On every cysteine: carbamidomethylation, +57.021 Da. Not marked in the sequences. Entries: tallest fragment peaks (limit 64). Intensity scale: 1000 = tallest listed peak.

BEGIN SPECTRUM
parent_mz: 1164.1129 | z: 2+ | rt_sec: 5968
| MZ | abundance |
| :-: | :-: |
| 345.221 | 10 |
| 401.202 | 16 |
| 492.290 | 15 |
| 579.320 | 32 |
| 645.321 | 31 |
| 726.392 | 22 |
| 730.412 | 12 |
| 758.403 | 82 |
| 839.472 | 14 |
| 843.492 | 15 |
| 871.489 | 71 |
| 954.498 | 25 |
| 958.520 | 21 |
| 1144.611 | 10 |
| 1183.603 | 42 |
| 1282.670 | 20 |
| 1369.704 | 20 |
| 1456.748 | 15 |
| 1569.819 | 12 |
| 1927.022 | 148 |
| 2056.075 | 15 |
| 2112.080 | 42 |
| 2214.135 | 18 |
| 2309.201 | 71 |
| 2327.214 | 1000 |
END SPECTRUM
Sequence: ITGEPFLLSSVQTDLFSFGLR
Confidence: 99%
Calculated mass: 2326.2209 Da | Error: -4.1 ppm | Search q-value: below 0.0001 | Protein: Very low-density lipoprotein receptor-like (lrp13, A0A8C9ZWA4) | Location: 533-553 | Observed mass: 2326.211 Da
Ions assigned:
m/z 345.221: y3
m/z 401.202: b4
m/z 492.290: y4
m/z 579.320: y5
m/z 645.321: b6
m/z 726.392: y6
m/z 730.412: a7
m/z 758.403: b7
m/z 839.472: y7
m/z 843.492: a8
m/z 871.489: b8
m/z 954.498: y8
m/z 958.520: b9
m/z 1144.611: b11
m/z 1183.603: y10
m/z 1282.670: y11
m/z 1369.704: y12
m/z 1456.748: y13
m/z 1569.819: y14
m/z 1927.022: y17
m/z 2056.075: y18
m/z 2214.135: y20
m/z 2327.214: precursor

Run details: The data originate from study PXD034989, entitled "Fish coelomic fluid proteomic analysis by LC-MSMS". Protein digestion was performed with trypsin. For these measurements the instrument was timsTOF Pro.